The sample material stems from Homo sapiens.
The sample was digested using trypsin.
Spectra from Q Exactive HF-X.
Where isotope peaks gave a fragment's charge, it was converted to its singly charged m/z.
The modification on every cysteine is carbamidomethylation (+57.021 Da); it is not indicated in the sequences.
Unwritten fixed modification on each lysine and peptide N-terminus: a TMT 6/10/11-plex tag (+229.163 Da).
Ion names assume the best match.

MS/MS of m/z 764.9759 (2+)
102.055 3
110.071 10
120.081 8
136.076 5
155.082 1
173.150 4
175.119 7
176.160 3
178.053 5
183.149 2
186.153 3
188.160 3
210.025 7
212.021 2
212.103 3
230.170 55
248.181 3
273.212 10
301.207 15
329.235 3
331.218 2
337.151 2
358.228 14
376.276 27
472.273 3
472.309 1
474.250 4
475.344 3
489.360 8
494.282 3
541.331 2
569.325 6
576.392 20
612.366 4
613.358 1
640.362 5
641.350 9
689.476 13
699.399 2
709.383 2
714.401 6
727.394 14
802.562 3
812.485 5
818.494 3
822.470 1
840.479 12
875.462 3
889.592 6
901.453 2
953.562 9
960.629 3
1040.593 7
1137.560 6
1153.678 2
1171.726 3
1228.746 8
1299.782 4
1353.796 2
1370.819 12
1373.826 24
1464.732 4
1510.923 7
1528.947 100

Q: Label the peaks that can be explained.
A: 376.276 [y1 +K] | 489.360 [y2 +L] | 576.392 [y3 +S] | 689.476 [y4 +I] | 802.562 [y5 +I] | 889.592 [y6 +S] | 960.629 [y7 +A] | 1171.726 [y9 +PN] | 1228.746 [y10 +G] | 301.207 [b1 +A] | 358.228 [b2 +G] | 569.325 [b4 +PN] | 640.362 [b5 +A] | 727.394 [b6 +S] | 840.479 [b7 +I] | 953.562 [b8 +I] | 1040.593 [b9 +S] | 1153.678 [b10 +L] | 472.309 [y7-NH3^2] | 709.383 [b6-H2O] | 822.470 [b7-H2O] | 273.212 [a1] | 541.331 [a4] | 612.366 [a5] | 699.399 [a6] | 812.485 [a7] | 1528.947 [p] | 230.170 [intact tag]

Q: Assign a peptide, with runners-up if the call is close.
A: AGPNASIISLK - secure, 99%

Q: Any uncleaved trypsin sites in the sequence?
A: It has none.